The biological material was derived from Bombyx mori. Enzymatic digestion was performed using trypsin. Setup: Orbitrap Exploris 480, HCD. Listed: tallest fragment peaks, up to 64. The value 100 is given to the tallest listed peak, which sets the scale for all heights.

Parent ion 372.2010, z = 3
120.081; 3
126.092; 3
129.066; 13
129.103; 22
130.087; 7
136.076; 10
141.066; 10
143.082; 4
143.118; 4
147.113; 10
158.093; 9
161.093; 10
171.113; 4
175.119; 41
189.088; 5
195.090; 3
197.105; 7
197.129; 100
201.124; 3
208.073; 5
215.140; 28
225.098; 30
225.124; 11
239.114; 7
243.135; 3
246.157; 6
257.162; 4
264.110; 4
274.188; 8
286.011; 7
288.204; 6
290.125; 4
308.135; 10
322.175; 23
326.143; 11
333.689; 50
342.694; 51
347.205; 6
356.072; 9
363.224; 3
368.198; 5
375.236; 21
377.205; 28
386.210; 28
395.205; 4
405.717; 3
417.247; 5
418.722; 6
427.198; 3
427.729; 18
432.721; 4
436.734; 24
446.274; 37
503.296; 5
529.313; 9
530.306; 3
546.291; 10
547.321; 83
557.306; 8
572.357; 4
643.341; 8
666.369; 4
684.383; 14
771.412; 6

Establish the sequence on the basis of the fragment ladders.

Precursor m/z 372.2010 at 3+ works out to 1113.581 Da neutral mass.

We read the y series from the C-terminus, starting from water plus a proton (19.018):
y1 175.119: +156.101 = R
y2 274.188: +99.069 = V
y3 375.236: +101.048 = T
y4 446.274: +71.038 = A
y5 547.321: +101.047 = T
y6 684.383: +137.062 = H
y7 771.412: +87.029 = S
Last y ion to whole peptide (MH+): 343.18 = unidentified residues

From these steps alone: (343.18 Da)SHTATVR.

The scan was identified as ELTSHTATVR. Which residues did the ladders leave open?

Gap 343.18 -> ELT (343.174)
The peptide's calculated mass is 1113.578 Da.

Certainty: almost certain, 99%
Peak assignments: 158.093 (y1-NH3); 161.093 (int(TS-CO)); 175.119 (y1); 189.088 (int(TS)); 197.105 (int(SH-CO)); 201.124 (int(TV)); 215.140 (a2); 225.098 (int(SH)); 225.124 (b2-H2O); 239.114 (int(HT)); 243.135 (b2); 257.162 (y2-NH3); 274.188 (y2); 333.689 (y6-H2O 2+); 342.694 (y6 2+); 375.236 (y3); 377.205 (y7-H2O 2+); 386.210 (y7 2+); 427.198 (int(TSHT)); 427.729 (y8-H2O 2+); 436.734 (y8 2+); 446.274 (y4); 529.313 (y5-H2O); 547.321 (y5); 666.369 (y6-H2O); 684.383 (y6); 771.412 (y7)